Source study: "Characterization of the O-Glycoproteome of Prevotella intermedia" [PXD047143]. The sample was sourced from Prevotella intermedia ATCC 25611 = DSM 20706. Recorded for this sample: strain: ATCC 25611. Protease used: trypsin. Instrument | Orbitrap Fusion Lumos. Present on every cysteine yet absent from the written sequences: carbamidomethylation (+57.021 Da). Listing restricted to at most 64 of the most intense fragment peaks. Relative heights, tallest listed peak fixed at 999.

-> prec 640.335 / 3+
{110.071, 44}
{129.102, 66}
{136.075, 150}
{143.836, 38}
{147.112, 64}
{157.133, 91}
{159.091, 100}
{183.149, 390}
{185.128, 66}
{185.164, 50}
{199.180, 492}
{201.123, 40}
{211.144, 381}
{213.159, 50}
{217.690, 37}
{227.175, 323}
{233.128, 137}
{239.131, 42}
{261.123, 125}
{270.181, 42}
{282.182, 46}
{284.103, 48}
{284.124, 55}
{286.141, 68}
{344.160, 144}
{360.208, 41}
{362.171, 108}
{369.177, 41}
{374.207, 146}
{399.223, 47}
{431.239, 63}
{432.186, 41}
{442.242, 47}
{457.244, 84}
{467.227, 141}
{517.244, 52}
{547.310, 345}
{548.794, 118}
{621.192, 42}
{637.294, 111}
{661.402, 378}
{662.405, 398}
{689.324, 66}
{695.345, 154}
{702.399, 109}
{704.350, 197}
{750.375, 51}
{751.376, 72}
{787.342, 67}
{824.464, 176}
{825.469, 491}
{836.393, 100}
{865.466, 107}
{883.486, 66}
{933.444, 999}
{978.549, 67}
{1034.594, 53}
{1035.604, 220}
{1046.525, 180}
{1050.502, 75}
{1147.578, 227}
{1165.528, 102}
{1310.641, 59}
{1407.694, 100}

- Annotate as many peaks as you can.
  147.112 → y_1
431.239 → y_3
689.324 → y_5
836.393 → y_6
933.444 → y_7
467.227 → y_7²⁺
1046.525 → y_8
1147.578 → y_9
1310.641 → y_10
1407.694 → y_11
704.350 → y_11²⁺
227.175 → b_2
129.102 → y_1-H2O
695.345 → y_11-H2O²⁺
199.180 → a_2
270.181 → int. LVG
284.124 → int. GEP
286.141 → int. VGE
344.160 → int. PYT-H2O
362.171 → int. PYT
399.223 → int. LVGE
787.342 → int. PFEEHF
110.071 → Imm-H
136.075 → Imm-Y

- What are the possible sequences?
  #1 ILVGEPYTLPFEEHFK 99%

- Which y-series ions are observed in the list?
  y1, y3, y5, y6, y7, y8, y9, y10 and y11.

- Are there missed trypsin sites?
  None were missed.

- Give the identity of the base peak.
  m/z 933.444 is identified as y_7, representing the last 7 residues (PFEEHFK), charge 1+.